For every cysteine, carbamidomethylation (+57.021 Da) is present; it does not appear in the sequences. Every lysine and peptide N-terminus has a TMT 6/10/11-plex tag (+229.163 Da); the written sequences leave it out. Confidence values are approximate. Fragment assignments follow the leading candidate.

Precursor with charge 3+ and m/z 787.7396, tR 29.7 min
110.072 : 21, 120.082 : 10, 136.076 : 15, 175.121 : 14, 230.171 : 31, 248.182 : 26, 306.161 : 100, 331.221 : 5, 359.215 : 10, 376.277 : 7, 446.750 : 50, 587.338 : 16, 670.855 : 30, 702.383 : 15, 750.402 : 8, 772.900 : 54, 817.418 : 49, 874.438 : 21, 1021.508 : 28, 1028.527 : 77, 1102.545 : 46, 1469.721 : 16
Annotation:
110.07,H immonium
120.08,F immonium
175.12,y1
230.17,whole tag
306.16,y2
331.22,a1
359.22,b1
446.75,y6++
587.34,internal DGKG
670.86,y10++
772.90,y12++
817.42,b5
874.44,b6
1021.51,b7
1028.53,b15++
1469.72,b11
Candidate: ETLEDGFPVHDGKGDMR (99%)
Elemental formula: C96[13C]8H163N25[15N]2O33S
Theoretical neutral mass: 2360.1836 Da
Precursor mass error: +5.6 ppm
Share of listed intensity explained: 82%
Cleavages seen: 7 of 16
Protein match: Heme oxygenase 2 (HMOX2, P30519)
Position in protein: 247-263
Precursor neutral mass: 2360.197 Da
Stretches of unproven order: T2-D5, P8-D11, G12-D15

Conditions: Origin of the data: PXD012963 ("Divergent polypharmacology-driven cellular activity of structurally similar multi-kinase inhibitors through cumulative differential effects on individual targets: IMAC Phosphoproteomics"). Organism of origin: Homo sapiens. Recorded for this sample: strain: NCI-H1155; material: cells; health: lung cancer cell line; dose: 1 µM; time: 3 h; extract: IMAC phosphopeptide enrichment; tmt channels: DMSO vehicle, foretinib, cabozantinib (duplicates each). The peptides result from digestion with trypsin. Data acquired on Q Exactive.